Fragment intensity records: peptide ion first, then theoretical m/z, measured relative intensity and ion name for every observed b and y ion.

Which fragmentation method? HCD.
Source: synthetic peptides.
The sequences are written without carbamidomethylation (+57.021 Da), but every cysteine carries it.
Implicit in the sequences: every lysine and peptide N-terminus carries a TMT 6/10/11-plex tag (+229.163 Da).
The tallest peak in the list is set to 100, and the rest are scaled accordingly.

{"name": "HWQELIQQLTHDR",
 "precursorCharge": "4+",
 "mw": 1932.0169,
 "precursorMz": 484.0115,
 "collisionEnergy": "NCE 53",
 "mz_array": [923.494, 810.410, 769.395, 681.367, 641.337, 553.308, 528.253, 462.250, 427.205, 405.708, 367.229, 341.187, 290.146, 277.158, 264.630, 214.106, 184.118, 175.119],
 "intensity_array": [2, 14, 2, 10, 5, 22, 16, 3, 13, 28, 100, 35, 16, 11, 2, 8, 3, 53],
 "ann": ["b5", "b4", "y6", "b3", "y5", "b2", "y4", "b5 2+", "y3", "b4 2+", "b1", "b3 2+", "y2", "b2 2+", "y4 2+", "y3 2+", "b1 2+", "y1"]}

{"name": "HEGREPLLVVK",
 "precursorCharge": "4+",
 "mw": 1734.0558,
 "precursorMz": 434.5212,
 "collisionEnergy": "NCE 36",
 "mz_array": [1161.658, 1048.574, 687.497, 630.867, 581.333, 574.413, 524.790, 496.272, 475.344, 468.248, 419.722, 376.276, 367.229, 355.201, 350.196, 312.501, 280.150, 238.176, 184.118],
 "intensity_array": [3, 6, 2, 8, 66, 20, 100, 5, 94, 28, 17, 92, 5, 7, 1, 13, 6, 3, 2],
 "ann": ["b8", "b7", "y4", "b9 2+", "b8 2+", "y3", "b7 2+", "b2", "y2", "b6 2+", "b5 2+", "y1", "b1", "b4 2+", "b7 3+", "b6 3+", "b5 3+", "y2 2+", "b1 2+"]}

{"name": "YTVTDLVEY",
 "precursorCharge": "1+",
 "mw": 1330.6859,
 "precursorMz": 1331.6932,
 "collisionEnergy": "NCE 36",
 "mz_array": [1150.619, 1021.577, 922.508, 809.424, 694.397, 593.350, 494.281, 393.234],
 "intensity_array": [2, 5, 18, 100, 8, 16, 35, 25],
 "ann": ["b8", "b7", "b6", "b5", "b4", "b3", "b2", "b1"]}

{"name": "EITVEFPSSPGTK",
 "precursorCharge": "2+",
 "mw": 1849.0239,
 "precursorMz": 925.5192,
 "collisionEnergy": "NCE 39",
 "mz_array": [1219.641, 1178.625, 1132.609, 1049.583, 948.524, 902.514, 805.462, 801.456, 718.430, 672.413, 631.398, 573.345, 534.345, 477.323, 472.297, 451.761, 376.276, 359.213],
 "intensity_array": [1, 3, 2, 8, 16, 37, 7, 57, 16, 33, 84, 61, 7, 12, 48, 1, 36, 100],
 "ann": ["b9", "y9", "b8", "y8", "b6", "y7", "y6", "b5", "y5", "b4", "y4", "b3", "y3", "y2", "b2", "y7 2+", "y1", "b1"]}

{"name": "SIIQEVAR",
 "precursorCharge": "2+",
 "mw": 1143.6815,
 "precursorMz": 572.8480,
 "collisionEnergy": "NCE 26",
 "mz_array": [970.577, 899.540, 828.494, 800.472, 715.410, 671.429, 602.326, 543.370, 430.286, 345.224, 317.202, 175.119],
 "intensity_array": [55, 48, 24, 100, 25, 20, 14, 22, 17, 71, 16, 74],
 "ann": ["b7", "b6", "y7", "b5", "y6", "b4", "y5", "b3", "b2", "y3", "b1", "y1"]}

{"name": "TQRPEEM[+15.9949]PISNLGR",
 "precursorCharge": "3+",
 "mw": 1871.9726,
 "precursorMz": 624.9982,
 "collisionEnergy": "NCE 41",
 "mz_array": [970.516, 841.473, 764.885, 756.436, 707.859, 664.348, 659.383, 615.378, 559.279, 546.299, 485.761, 459.276, 421.240, 378.722, 356.719, 345.224, 331.218, 308.192, 232.140, 175.119],
 "intensity_array": [8, 7, 4, 100, 5, 3, 22, 5, 17, 53, 49, 35, 38, 9, 4, 9, 21, 24, 12, 61],
 "ann": ["b6", "b5", "b11 2+", "y7", "y12 2+", "b9 2+", "y6", "b3", "b7 2+", "y5", "b6 2+", "b2", "b5 2+", "y7 2+", "b4 2+", "y3", "b1", "b3 2+", "y2", "y1"]}

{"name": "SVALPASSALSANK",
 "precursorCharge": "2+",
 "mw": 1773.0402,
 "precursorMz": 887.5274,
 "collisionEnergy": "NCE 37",
 "mz_array": [1457.853, 1398.779, 1358.784, 1287.747, 1213.699, 1174.663, 1126.667, 1077.610, 1013.583, 1006.573, 942.546, 919.541, 832.509, 768.482, 761.472, 697.445, 648.388, 600.392, 587.835, 561.356, 490.319, 487.308, 416.271, 376.276, 317.202],
 "intensity_array": [1, 1, 5, 4, 2, 44, 3, 4, 4, 8, 3, 6, 6, 4, 11, 2, 22, 53, 1, 13, 14, 100, 38, 14, 26],
 "ann": ["y13", "b13", "y12", "y11", "b11", "y10", "b10", "y9", "b9", "y8", "b8", "y7", "y6", "b6", "y5", "b5", "y4", "b4", "y10 2+", "y3", "y2", "b3", "b2", "y1", "b1"]}

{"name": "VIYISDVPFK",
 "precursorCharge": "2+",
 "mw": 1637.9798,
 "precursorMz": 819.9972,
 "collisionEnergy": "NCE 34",
 "mz_array": [1310.756, 1263.719, 1197.672, 1034.608, 1019.597, 921.524, 920.529, 834.492, 805.502, 719.465, 718.470, 620.397, 605.386, 523.344, 442.323, 376.276, 329.239],
 "intensity_array": [7, 1, 10, 11, 21, 46, 45, 7, 8, 55, 25, 100, 41, 3, 52, 26, 65],
 "ann": ["y9", "b9", "y8", "y7", "b7", "y6", "b6", "y5", "b5", "y4", "b4", "y3", "b3", "y2", "b2", "y1", "b1"]}

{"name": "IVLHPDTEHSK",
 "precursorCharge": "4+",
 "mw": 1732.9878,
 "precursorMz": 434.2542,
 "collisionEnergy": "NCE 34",
 "mz_array": [945.484, 830.457, 729.409, 692.466, 600.367, 590.301, 567.821, 555.407, 521.772, 503.300, 473.246, 463.308, 452.776, 442.323, 424.570, 415.732, 393.870, 376.276, 365.208, 348.184, 346.736, 343.254, 300.687, 232.158],
 "intensity_array": [2, 2, 3, 13, 19, 1, 10, 100, 46, 3, 17, 89, 12, 88, 2, 14, 2, 32, 4, 12, 11, 32, 27, 1],
 "ann": ["y6", "y5", "y4", "b4", "y3", "y8 2+", "b8 2+", "b3", "y7 2+", "b7 2+", "y6 2+", "y2", "b6 2+", "b2", "b9 3+", "y5 2+", "y8 3+", "y1", "y4 2+", "y7 3+", "b4 2+", "b1", "y3 2+", "y2 2+"]}

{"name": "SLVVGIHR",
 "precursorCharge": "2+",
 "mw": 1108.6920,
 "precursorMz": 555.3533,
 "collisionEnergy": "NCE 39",
 "mz_array": [935.588, 798.529, 793.504, 685.445, 680.420, 628.423, 581.352, 529.355, 482.283, 468.297, 430.286, 317.202, 312.178, 175.119],
 "intensity_array": [10, 29, 10, 64, 10, 17, 11, 34, 9, 5, 25, 19, 8, 100],
 "ann": ["b7", "b6", "y7", "b5", "y6", "b4", "y5", "b3", "y4", "b7 2+", "b2", "b1", "y2", "y1"]}

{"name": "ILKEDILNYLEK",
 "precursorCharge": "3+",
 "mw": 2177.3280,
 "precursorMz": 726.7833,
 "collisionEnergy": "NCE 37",
 "mz_array": [1397.877, 1365.746, 1283.834, 1236.704, 1170.750, 1121.677, 1057.666, 1008.593, 918.548, 902.037, 895.509, 862.006, 837.516, 781.466, 780.974, 699.442, 642.421, 618.402, 585.879, 529.337, 505.318, 471.823, 456.338, 407.302, 376.276, 343.254],
 "intensity_array": [2, 2, 2, 2, 2, 12, 6, 8, 8, 4, 15, 3, 5, 20, 14, 36, 19, 17, 19, 100, 18, 5, 4, 3, 17, 8],
 "ann": ["b8", "y9", "b7", "y8", "b6", "y7", "b5", "y6", "y11 2+", "b11 2+", "y5", "y10 2+", "b10 2+", "y4", "b9 2+", "b8 2+", "b7 2+", "y3", "b6 2+", "b5 2+", "y2", "b4 2+", "b2", "b3 2+", "y1", "b1"]}

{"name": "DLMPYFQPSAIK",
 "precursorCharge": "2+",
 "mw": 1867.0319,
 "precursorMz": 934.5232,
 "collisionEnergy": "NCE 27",
 "mz_array": [1523.849, 1410.765, 1379.687, 1279.725, 1182.672, 1124.565, 1019.609, 996.506, 872.540, 849.438, 744.482, 705.886, 686.374, 647.429, 640.366, 589.322, 560.397, 489.360, 458.281, 376.276, 345.197],
 "intensity_array": [2, 4, 2, 41, 2, 19, 7, 12, 11, 10, 46, 4, 2, 2, 8, 100, 4, 8, 26, 27, 14],
 "ann": ["y11", "y10", "b10", "y9", "y8", "b7", "y7", "b6", "y6", "b5", "y5", "y10 2+", "b4", "y4", "y9 2+", "b3", "y3", "y2", "b2", "y1", "b1"]}